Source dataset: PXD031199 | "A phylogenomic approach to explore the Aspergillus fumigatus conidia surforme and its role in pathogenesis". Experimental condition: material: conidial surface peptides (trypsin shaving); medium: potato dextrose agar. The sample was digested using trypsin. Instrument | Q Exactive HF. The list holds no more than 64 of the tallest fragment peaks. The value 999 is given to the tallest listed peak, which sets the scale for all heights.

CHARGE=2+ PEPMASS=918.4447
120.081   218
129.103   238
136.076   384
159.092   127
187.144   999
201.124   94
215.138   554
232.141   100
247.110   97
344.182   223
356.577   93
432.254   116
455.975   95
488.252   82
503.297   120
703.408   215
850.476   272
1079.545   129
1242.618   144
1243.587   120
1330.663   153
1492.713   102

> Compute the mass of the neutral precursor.
Applying (m/z − 1.00728) × 2 yields 1834.875 Da.

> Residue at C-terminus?
R (arginine).

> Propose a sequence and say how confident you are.
1. TLEYSYNDFSLATVGR - 99%

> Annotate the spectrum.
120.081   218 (F immonium)
129.103   238 (unknown)
136.076   384 (Y immonium)
159.092   127 (unknown)
187.144   999 (a2+)
201.124   94 (internal SL)
215.138   554 (b2+)
232.141   100 (y2+)
247.110   97 (unknown)
344.182   223 (b3+)
356.577   93 (unknown)
432.254   116 (y4+)
455.975   95 (unknown)
488.252   82 (unknown)
503.297   120 (y5+)
703.408   215 (y7+)
850.476   272 (y8+)
1079.545   129 (y10+)
1242.618   144 (y11+)
1243.587   120 (unknown)
1330.663   153 (unknown)
1492.713   102 (y13+)

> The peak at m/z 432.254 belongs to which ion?
The ion y4+ gives the peak at m/z 432.254; it corresponds to the last 4 residues (TVGR), charge 1+.